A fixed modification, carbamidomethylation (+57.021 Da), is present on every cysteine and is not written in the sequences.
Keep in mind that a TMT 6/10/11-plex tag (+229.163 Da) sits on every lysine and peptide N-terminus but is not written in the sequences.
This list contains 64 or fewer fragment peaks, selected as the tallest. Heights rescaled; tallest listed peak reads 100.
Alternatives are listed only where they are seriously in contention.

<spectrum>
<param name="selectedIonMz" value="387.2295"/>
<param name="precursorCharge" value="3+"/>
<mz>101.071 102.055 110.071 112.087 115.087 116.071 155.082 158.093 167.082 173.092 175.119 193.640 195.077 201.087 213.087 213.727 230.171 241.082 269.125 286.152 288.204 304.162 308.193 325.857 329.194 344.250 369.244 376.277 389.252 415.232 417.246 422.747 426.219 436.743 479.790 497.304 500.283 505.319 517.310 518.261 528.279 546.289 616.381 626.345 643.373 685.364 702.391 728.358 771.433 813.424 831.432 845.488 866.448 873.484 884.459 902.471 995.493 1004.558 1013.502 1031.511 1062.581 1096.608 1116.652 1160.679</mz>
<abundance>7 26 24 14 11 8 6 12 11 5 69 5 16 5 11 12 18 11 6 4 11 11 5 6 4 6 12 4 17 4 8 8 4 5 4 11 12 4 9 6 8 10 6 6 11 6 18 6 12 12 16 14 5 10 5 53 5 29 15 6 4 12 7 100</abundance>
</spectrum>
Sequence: RQEQTLR, 0.98
Molecular formula: C45[13C]4H87N16[15N]O15
Calculated monoisotopic mass: 1158.6672 Da
Error: -0.5 ppm
Intensity explained: 30%
Bond coverage: 5 of 6
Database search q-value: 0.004
Taxon: Homo sapiens
Assignments: 101.071 imm Q, 102.055 imm E, 112.087 imm R-NH3, 158.093 y1-NH3, 175.119 y1, 193.640 b1 2+, 230.171 tag ion, 288.204 y2, 389.252 y3, 436.743 b5 2+, 497.304 b2-NH3, 500.283 y4-NH3, 517.310 y4, 626.345 b3-NH3, 643.373 b3, 771.433 b4

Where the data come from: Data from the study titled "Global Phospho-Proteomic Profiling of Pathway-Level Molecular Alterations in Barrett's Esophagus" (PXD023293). In terms of species, the sample is from Homo sapiens. Sample conditions: material: esophageal biopsy; multiplexed: Barrett's esophagus, paired adjacent normal and non-Barrett's control biopsies. Peptides were generated by digestion with trypsin. The experiment used Q Exactive HF-X as its mass spectrometer. The peak lists were processed by MaxQuant, which moves fragments of known charge to their 1+ m/z.